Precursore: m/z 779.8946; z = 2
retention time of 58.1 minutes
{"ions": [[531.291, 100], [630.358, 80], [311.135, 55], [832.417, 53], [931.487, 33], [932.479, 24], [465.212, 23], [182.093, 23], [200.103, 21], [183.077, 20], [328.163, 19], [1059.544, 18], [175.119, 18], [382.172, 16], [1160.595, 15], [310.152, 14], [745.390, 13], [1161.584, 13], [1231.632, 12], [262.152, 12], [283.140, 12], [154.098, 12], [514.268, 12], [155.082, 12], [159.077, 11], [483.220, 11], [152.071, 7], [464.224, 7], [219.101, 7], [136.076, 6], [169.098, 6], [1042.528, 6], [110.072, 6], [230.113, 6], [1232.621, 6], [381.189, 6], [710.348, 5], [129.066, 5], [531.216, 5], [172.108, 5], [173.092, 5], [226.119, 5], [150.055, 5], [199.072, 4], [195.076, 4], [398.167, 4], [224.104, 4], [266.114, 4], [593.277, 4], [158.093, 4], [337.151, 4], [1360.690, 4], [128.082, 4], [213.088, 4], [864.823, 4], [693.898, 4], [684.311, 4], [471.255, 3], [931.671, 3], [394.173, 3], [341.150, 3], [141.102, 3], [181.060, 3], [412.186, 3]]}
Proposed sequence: QAQATQVSDVPATSR
Posterior probability: 0.99
Competing matches: none found
Modified residues: none
Elemental formula: C63H107N21O25
Monoisotopic mass: 1557.7747 Da
Backbone bonds with an ion: 11 of 14
From protein: Coiled-coil domain-containing protein 22 (CCDC22, O60826)
Position in protein: 306-320
Measured neutral mass: 1557.775 Da
Explained peaks: {"141.10": "internal PA-CO", "155.08": "internal AT-H2O", "158.09": "y1-NH3", "169.10": "internal PA", "172.11": "a2", "173.09": "internal AT", "175.12": "y1", "182.09": "b2-H2O", "183.08": "b2-NH3", "200.10": "b2", "230.11": "internal TQ", "262.15": "y2", "310.15": "b3-H2O", "311.14": "b3-NH3", "328.16": "b3", "381.19": "b4-H2O", "382.17": "b4-NH3", "483.22": "b5-NH3", "514.27": "y5-NH3", "531.29": "y5", "630.36": "y6", "710.35": "b7-NH3", "745.39": "y7", "832.42": "y8", "931.49": "y9", "1042.53": "y10-NH3", "1059.54": "y10", "1160.60": "y11", "1231.63": "y12"}

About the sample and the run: The sample was sourced from Homo sapiens. Fragmented using HCD.